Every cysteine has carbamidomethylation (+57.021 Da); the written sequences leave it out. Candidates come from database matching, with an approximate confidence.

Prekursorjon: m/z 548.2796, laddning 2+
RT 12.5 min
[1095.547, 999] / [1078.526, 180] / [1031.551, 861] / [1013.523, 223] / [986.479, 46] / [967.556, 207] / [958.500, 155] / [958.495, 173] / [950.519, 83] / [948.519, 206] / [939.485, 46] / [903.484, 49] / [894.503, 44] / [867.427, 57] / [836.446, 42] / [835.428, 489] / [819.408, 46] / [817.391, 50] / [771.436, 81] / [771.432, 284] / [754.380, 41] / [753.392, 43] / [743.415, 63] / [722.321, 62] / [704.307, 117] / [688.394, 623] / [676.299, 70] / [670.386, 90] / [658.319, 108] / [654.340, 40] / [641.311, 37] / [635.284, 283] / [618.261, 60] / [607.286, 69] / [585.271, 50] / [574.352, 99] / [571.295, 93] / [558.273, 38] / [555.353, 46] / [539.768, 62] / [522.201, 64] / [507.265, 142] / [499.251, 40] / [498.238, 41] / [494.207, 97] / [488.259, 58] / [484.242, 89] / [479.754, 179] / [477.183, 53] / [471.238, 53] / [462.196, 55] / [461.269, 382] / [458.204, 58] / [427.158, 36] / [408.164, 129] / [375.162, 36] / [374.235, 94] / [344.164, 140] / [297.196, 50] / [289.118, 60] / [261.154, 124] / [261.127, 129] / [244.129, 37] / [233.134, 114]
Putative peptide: M(+15.99)LM(+15.99)NLSINK, probability 0.50 or M(+15.99)LM(+15.99)NISINK, probability 0.50
I/L variants: identical fragment masses.
Fragment assignments (top candidate):
[1095.547, 999] "precursor+" / [1078.526, 180] "?" / [1031.551, 861] "?" / [1013.523, 223] "?" / [986.479, 46] "?" / [967.556, 207] "?" / [958.500, 155] "?" / [958.495, 173] "?" / [950.519, 83] "?" / [948.519, 206] "y_8+" / [939.485, 46] "?" / [903.484, 49] "?" / [894.503, 44] "?" / [867.427, 57] "?" / [836.446, 42] "?" / [835.428, 489] "y_7+" / [819.408, 46] "?" / [817.391, 50] "b_7-H2O+" / [771.436, 81] "?" / [771.432, 284] "y_7-CH4SO+" / [754.380, 41] "?" / [753.392, 43] "?" / [743.415, 63] "?" / [722.321, 62] "b_6+" / [704.307, 117] "b_6-H2O+" / [688.394, 623] "y_6+" / [676.299, 70] "?" / [670.386, 90] "y_6-H2O+" / [658.319, 108] "b_6-CH4SO+" / [654.340, 40] "?" / [641.311, 37] "?" / [635.284, 283] "b_5+" / [618.261, 60] "b_5-NH3+" / [607.286, 69] "a_5+" / [585.271, 50] "?" / [574.352, 99] "y_5+" / [571.295, 93] "?" / [558.273, 38] "?" / [555.353, 46] "?" / [539.768, 62] "precursor-NH3++" / [522.201, 64] "b_4+" / [507.265, 142] "?" / [499.251, 40] "?" / [498.238, 41] "?" / [494.207, 97] "a_4+" / [488.259, 58] "?" / [484.242, 89] "?" / [479.754, 179] "?" / [477.183, 53] "?" / [471.238, 53] "?" / [462.196, 55] "int(M(+15.99)NLS)" / [461.269, 382] "y_4+" / [458.204, 58] "b_4-CH4SO+" / [427.158, 36] "?" / [408.164, 129] "b_3+" / [375.162, 36] "?" / [374.235, 94] "y_3+" / [344.164, 140] "b_3-CH4SO+" / [297.196, 50] "?" / [289.118, 60] "?" / [261.154, 124] "y_2+" / [261.127, 129] "b_2+" / [244.129, 37] "y_2-NH3+" / [233.134, 114] "?"

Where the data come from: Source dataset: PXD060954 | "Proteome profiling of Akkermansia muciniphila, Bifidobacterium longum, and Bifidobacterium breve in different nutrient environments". Sampled organism(s): Akkermansia muciniphila ATCC BAA-835. Sample conditions: strain: ATCC BAA-835; treatment: monoculture; medium: BHI base medium; material: cell pellet; time: 24 h. The digest was prepared with trypsin. Acquisition instrument: timsTOF Pro.